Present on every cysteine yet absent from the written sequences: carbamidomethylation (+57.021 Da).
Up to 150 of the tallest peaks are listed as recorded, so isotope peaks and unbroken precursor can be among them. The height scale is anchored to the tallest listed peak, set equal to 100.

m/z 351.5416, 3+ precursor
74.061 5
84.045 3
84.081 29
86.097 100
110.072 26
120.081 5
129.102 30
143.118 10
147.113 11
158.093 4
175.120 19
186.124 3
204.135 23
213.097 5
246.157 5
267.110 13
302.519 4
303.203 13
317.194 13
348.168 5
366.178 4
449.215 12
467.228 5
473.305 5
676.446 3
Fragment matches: 147.113 y1, 74.061 y1^2, 204.135 y2, 303.203 y3, 473.305 y5, 267.110 b2, 366.178 b3, 467.228 b4, 129.102 y1-H2O, 186.124 y2-H2O, 348.168 b3-H2O, 449.215 b4-H2O, 84.045 imm(E-H2O), 84.081 imm(K-NH3), 86.097 imm(L/I), 110.072 imm(H)
Leading candidate: HEVTIGLVGK (0.99)
Mods: none; Formula: C47H81N13O14; Theoretical neutral mass: 1051.6026 Da; Backbone bonds with an ion: 7 of 9; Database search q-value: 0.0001; Neutral mass: 1051.603 Da; Residues whose order the peaks leave open: H1-E2, G6-L7

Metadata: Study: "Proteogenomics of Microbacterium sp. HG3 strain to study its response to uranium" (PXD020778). Organism of origin: Microbacterium sp. Protease used: trypsin. MS used: Q Exactive HF.